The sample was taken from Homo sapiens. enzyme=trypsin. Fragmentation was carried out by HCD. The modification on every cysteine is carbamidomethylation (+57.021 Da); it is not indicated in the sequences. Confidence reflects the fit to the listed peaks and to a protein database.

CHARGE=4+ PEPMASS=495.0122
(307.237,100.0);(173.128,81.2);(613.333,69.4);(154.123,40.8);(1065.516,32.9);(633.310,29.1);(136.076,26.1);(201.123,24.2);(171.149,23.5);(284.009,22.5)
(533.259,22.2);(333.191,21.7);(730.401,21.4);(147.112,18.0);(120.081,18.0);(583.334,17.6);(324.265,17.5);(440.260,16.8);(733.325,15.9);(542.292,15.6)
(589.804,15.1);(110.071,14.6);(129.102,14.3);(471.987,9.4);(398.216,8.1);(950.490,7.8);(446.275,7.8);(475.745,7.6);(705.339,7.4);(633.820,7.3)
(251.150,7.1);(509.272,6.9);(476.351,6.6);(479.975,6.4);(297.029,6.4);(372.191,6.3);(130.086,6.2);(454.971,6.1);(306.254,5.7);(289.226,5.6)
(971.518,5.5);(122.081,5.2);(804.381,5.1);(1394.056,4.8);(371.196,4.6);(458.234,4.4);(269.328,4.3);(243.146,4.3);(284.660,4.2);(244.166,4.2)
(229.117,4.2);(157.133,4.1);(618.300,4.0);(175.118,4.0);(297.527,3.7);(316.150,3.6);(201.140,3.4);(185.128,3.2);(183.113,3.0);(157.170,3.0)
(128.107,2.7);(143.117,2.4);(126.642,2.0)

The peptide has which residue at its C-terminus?
K, lysine.

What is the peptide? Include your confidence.
NKELGAVSLDGYFHLWK
Estimated probability: 99%
Next best: none

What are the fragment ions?
H immonium = 110.071 | F immonium = 120.081 | y1-H2O = 129.102 | y1-NH3 = 130.086 | Y immonium = 136.076 | y1 = 147.112 | internal-SL-CO = 173.128 | internal-SL-H2O = 183.113 | internal-SL = 201.123 | internal-LD = 229.117 | b2 = 243.146 | internal-HL = 251.150 | internal-SLD = 316.150 | y2 = 333.191 | b3 = 372.191 | internal-FHL = 398.216 | y3 = 446.275 | y7²⁺ = 475.745 | y8²⁺ = 533.259 | b5 = 542.292 | y4 = 583.334 | y9²⁺ = 589.804 | b6 = 613.333 | y10²⁺ = 633.310 | y5 = 730.401 | y7 = 950.490 | y8 = 1065.516

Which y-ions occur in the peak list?
y1, y2, y3, y4, y5, y7, y8, y9 and y10.